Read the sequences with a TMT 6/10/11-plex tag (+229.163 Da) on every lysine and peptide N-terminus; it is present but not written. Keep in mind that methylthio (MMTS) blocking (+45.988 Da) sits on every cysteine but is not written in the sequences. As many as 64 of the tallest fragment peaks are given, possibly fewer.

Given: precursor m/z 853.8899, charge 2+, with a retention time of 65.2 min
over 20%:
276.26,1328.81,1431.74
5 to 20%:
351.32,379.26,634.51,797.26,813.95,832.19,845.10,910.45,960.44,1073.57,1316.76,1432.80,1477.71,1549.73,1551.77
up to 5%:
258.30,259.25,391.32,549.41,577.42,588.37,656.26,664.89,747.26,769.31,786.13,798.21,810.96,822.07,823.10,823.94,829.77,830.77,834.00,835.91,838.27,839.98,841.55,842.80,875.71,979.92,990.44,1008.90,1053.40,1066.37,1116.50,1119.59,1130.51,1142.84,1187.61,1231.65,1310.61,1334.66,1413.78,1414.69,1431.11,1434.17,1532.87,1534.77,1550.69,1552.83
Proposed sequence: CPTGYYLNEDTR
Estimated confidence: 99%
Theoretical neutral mass: 1705.7643 Da
Error: +0.6 ppm
Explained intensity: 74%
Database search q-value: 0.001
Protein's organism: Homo sapiens
Precursor neutral mass: 1705.765 Da
Annotation: b10 = 1431.74, y11 = 1328.81, y2 = 276.26, b1 = 379.26, b10 isotope = 1432.80, precursor-H2O++ = 845.10, y8 or b7 = 1073.57, b5 = 797.26, b9 = 1316.76, b6 = 960.44, a1 = 351.32, y7 = 910.45, b8 = 1187.61, y9 = 1130.51, y3 = 391.32, a5 = 769.31, b11 = 1532.87, b3 = 577.42, b10-NH3 = 1414.69, y6 = 747.26, y10 = 1231.65, b5 isotope = 798.21

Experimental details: This sample is of Homo sapiens origin. The protein sample was treated with trypsin for digestion. Instrument = Orbitrap Fusion Lumos; fragmentation = CID. Fragment masses are of low resolution, good to about 0.5 m/z.